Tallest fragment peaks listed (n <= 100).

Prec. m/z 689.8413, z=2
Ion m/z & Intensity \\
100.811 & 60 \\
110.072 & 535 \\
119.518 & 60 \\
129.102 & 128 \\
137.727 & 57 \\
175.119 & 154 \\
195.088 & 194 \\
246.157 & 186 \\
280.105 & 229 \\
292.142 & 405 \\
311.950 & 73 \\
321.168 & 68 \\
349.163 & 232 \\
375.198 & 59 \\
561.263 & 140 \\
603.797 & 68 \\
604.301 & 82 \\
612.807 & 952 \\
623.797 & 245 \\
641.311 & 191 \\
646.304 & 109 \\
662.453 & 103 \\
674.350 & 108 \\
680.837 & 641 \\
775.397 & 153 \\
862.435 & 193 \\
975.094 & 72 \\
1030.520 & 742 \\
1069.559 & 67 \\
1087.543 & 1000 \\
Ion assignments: 110.07 [imm H]; 175.12 [y(1)]; 195.09 [int GH]; 246.16 [y(2)]; 292.14 [b(3)]; 321.17 [a(4)]; 349.16 [b(4)]; 375.20 [y(3)]; 561.26 [y(5)]; 603.80 [y(12)-18^2]; 604.30 [y(12)-18^2 13C]; 612.81 [y(12)^2]; 641.31 [y(13)^2]; 674.35 [y(6)]; 680.84 [prec-18^2]; 775.40 [y(7)]; 862.44 [y(8)]; 1030.52 [y(10)]; 1087.54 [y(11)]
Peptide: PGHGPASTIGEEAR 0.99
Modifications: none
Formula: C57H91N19O21
Share of listed intensity explained: 84%
Protein match: Glyoxylase, beta-lactamase superfamily II (SAMN02745219_02307, A0A1M6IEQ9)
Peptide ends: one end was not made by the enzyme
Order not shown by the fragments: P5-A6, G10-E11

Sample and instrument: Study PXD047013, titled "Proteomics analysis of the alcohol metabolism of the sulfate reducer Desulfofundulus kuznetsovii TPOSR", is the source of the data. Sampled organism(s): Desulfofundulus sp. TPOSR. Sample details: strain: TPOSR (DSM 110707); genome: GCF_011393055.1; material: cells; treatment: lactate (20 mM) as electron donor; time: mid-exponential phase. The proteins underwent trypsin digestion. Instrument used: Orbitrap Exploris 480. Fragmentation used: HCD.